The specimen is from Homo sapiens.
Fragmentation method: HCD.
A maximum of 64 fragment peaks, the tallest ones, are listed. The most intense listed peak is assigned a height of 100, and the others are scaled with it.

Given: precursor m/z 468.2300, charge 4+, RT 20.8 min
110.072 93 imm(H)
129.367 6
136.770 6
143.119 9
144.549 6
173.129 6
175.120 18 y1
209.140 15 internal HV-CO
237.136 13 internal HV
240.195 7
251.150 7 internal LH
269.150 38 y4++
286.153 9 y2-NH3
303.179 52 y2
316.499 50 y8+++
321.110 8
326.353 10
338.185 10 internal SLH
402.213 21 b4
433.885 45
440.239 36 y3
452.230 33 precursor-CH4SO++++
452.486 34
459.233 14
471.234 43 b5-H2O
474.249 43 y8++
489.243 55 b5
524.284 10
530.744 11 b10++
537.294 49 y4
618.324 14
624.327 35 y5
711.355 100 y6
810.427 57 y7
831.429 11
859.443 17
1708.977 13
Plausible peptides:
1) RGTSSM(ox)SSLHVSSPHQR, 0.99
Mods: oxidation on M6; Chemical formula: C74H124N28O27S; Precursor error: -0.1 ppm; Intensity explained: 78%; Taxon: Homo sapiens